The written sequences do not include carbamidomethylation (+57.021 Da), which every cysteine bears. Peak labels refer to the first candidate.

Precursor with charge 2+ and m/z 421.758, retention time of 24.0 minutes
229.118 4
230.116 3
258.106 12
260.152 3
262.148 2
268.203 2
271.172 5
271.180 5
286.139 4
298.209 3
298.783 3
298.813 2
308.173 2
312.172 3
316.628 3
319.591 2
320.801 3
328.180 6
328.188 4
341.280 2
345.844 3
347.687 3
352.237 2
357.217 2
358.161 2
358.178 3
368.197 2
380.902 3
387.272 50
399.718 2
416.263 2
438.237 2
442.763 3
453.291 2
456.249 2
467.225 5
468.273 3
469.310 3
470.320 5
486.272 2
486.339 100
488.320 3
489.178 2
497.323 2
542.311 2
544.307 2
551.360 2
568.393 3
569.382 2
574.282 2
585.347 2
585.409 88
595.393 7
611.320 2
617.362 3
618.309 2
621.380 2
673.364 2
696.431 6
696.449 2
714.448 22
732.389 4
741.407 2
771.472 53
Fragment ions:
387.27: y_3
486.34: y_4
585.41: y_5
714.45: y_6
771.47: y_7
258.11: b_3
456.25: b_5
271.18: y_2-NH3
469.31: y_4-NH3
438.24: b_5-H2O
230.12: a_3
229.12: EV internal
286.14: GEV internal
328.19: EVV internal
Possible identities:
- AGEVVVIR (firm)
Elemental formula: C37H67N11O11
Calculated mass: 841.5022 Da
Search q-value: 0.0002
Taxon: Caulobacter vibrioides
Measured neutral mass: 841.501 Da

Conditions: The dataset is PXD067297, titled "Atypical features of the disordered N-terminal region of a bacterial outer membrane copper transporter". The sample derives from Caulobacter vibrioides NA1000. Recorded for this sample: strain: NA1000; medium: PYE. Cleaved with trypsin. What were the spectra measured on? timsTOF Pro.